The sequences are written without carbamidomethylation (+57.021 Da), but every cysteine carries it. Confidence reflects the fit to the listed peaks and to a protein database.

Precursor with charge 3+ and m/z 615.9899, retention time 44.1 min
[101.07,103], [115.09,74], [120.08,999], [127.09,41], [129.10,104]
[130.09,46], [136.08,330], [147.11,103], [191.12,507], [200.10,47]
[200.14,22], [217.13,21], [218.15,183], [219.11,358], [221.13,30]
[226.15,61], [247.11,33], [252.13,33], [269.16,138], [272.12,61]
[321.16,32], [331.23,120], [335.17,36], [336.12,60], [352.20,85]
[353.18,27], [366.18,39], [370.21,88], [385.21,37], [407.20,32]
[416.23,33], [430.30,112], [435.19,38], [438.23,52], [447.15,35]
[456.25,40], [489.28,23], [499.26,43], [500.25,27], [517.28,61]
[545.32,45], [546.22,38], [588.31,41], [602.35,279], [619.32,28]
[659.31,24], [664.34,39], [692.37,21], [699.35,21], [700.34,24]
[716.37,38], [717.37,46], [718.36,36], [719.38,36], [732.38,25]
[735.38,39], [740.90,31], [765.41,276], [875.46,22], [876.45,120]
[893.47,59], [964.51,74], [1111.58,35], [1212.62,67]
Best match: AFFPK(+43.01)TFAQYGDVLAK
Estimated confidence: 0.90
Elemental formula: C89H128N20O23
Calculated monoisotopic mass: 1844.9461 Da
Precursor mass error: +0.9 ppm
Bonds covered: 12 of 15
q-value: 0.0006
Protein match: Isocitrate dehydrogenase [NADP] (idh, Q9KZF3)
Species: Streptomyces coelicolor
Peak identities:
101.07 → immonium Q
120.08 → immonium F
129.10 → y1-18
130.09 → y1-17
136.08 → immonium Y
147.11 → y1
191.12 → a2
200.10 → int(AQ)
200.14 → y2-18
218.15 → y2
219.11 → b2
269.16 → int(PK(+43.01))
272.12 → int(GDV)
331.23 → y3
336.12 → int(YGD)
352.20 → int(PK(+43.01)T-18)
366.18 → b3
370.21 → int(PK(+43.01)T)
385.21 → int(GDVL)
416.23 → int(FPK(+43.01))
430.30 → y4
435.19 → int(YGDV)
438.23 → y8-18^2
517.28 → int(FPK(+43.01)T)
588.31 → int(PK(+43.01)TFA)
602.35 → y6
716.37 → int(PK(+43.01)TFAQ)
717.37 → b6-18
718.36 → b6-17
732.38 → y13-17^2
735.38 → b6
740.90 → y13^2
765.41 → y7
875.46 → y8-18
876.45 → y8-17
893.47 → y8
964.51 → y9
1111.58 → y10
1212.62 → y11

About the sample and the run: The sample was obtained from Streptomyces coelicolor. The peptides come from proteins digested with trypsin. Acquisition: HCD on Q Exactive HF-X.